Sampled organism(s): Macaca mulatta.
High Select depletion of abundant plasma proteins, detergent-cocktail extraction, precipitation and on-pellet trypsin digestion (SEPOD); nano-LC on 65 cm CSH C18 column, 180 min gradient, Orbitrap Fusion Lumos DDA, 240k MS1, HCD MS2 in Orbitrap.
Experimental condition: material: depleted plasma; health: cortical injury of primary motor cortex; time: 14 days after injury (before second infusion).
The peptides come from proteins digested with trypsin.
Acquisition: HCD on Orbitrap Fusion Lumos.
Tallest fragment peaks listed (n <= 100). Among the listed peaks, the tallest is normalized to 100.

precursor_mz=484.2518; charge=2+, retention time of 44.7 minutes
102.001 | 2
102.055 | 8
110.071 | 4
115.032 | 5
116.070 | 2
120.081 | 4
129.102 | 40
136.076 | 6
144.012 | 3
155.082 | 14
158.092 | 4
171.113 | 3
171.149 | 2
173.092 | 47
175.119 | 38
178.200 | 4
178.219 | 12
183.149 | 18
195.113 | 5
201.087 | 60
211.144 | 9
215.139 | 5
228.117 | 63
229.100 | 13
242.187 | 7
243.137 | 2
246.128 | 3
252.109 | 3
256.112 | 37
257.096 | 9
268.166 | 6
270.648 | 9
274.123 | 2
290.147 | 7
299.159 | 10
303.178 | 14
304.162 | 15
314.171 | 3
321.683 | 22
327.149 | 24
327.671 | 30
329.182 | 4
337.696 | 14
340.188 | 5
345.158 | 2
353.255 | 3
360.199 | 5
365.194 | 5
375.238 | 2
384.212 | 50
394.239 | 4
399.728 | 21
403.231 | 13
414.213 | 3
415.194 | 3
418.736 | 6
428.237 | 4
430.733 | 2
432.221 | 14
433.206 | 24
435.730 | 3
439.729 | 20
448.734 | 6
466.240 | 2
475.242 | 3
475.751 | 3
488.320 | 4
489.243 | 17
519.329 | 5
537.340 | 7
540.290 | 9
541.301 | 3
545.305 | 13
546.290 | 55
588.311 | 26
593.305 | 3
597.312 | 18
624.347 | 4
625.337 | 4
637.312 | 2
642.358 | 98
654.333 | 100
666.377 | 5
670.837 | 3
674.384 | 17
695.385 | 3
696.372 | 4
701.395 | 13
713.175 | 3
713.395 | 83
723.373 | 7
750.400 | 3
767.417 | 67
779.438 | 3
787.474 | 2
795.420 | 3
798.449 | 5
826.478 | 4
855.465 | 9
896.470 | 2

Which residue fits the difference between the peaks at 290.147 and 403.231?
The residue mass of leucine or isoleucine (L/I) is 113.084, which matches the gap of 113.084.

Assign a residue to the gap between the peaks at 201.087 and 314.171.
A residue mass of 113.084, that of leucine or isoleucine (L/I), matches the observed gap of 113.084.

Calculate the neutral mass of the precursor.
Subtract 1.00728 from the m/z and multiply the result by 2: 966.489 Da.

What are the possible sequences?
AELGGHLDR
Match confidence: 0.99

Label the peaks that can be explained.
102.055 -> E immonium, 110.071 -> H immonium, 158.092 -> y1-NH3, 173.092 -> a2, 175.119 -> y1, 201.087 -> b2, 252.109 -> internal GGH, 270.648 -> y4++, 290.147 -> y2, 299.159 -> y5++, 314.171 -> b3, 327.671 -> y6++, 365.194 -> internal LGGH, 384.212 -> y7++, 403.231 -> y3, 439.729 -> y8-H2O++, 448.734 -> y8++, 475.242 -> prec-H2O++, 540.290 -> y4, 597.312 -> y5, 637.312 -> y6-NH3, 654.333 -> y6, 767.417 -> y7